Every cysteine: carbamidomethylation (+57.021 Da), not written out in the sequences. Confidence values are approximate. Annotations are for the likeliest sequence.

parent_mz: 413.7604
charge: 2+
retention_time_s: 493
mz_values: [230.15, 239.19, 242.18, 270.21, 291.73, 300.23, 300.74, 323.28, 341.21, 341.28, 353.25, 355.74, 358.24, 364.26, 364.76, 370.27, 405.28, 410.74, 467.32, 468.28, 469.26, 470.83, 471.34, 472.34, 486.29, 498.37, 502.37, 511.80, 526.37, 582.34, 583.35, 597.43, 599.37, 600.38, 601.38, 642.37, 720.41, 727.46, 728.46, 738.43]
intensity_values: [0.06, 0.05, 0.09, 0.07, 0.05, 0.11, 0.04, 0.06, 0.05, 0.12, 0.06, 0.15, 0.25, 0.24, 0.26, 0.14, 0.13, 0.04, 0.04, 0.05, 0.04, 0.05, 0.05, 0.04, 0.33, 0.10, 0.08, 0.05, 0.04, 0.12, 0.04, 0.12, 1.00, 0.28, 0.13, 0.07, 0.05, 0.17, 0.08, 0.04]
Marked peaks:
- y2, 230.15
- y3, 358.24
- y4, 486.29
- y5, 599.37
- y5²⁺, 300.23
- y6, 727.46
- y6²⁺, 364.26
- b3, 341.28
- b5, 597.43
- y4-H2O, 468.28
- y5-NH3, 582.34
- b3-H2O, 323.28
- y5-NH3 isotope, 583.35
- y5 isotope, 600.38
- y6 isotope, 728.46
Candidate sequences: {"VKLQKPN": 0.99}
Elemental formula: C37H67N11O10; Monoisotopic mass: 825.5072 Da; Intensity explained: 62%; Bonds covered: 5 of 6; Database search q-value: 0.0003; Specificity: one end was not made by the enzyme

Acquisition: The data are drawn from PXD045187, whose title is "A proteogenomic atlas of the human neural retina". The sample was taken from Homo sapiens. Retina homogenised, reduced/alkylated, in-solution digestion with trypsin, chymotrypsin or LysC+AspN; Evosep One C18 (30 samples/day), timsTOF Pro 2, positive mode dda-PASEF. Conditions of this sample: material: neural retina; clinical group: healthy (no visual impairment). Protease: chymotrypsin. Data acquired on timsTOF Pro 2. The fragment scans are low resolution (about ±0.5 m/z).